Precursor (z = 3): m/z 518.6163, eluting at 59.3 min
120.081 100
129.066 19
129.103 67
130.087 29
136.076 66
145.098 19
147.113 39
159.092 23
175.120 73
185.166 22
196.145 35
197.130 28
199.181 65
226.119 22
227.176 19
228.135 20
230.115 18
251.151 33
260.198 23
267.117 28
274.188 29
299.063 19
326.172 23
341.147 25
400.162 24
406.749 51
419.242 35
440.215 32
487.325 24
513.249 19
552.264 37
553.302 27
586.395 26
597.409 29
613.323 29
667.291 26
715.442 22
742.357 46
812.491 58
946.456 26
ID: TQIHFDPEVVQIK (0.99)
Modified residues: none | Mass error: +1.4 ppm | Share of listed intensity explained: 44% | Backbone bonds with an ion: 7 of 12 | Taxon: Homo sapiens | Precursor neutral mass: 1552.827 Da | Order not shown by the fragments: T1-Q2, I3-D6, V10-Q11
Assigned peaks:
| m/z | ion |
|---|---|
| 120.081 | imm(F) |
| 129.103 | y1-H2O |
| 130.087 | y1-NH3 |
| 147.113 | y1 |
| 230.115 | b2 |
| 260.198 | y2 |
| 326.172 | b3-NH3 |
| 400.162 | internal-HFD |
| 406.749 | y7^2+ |
| 487.325 | y4 |
| 513.249 | internal-IHFD |
| 553.302 | internal-PEVVQ |
| 586.395 | y5 |
| 715.442 | y6 |
| 742.357 | b6 |
| 812.491 | y7 |

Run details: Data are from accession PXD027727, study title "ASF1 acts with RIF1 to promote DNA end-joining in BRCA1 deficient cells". Source organism: Homo sapiens. Sample conditions: strain: HEK293T; material: cells; genotype: SFB tag knock-in at endogenous RIF1 N-terminus; treatment: bait: SFB-RIF1; extract: chromatin fraction, tandem affinity purification. The peptides come from proteins digested with trypsin. Fragment spectra were generated by HCD and measured on Q Exactive HF.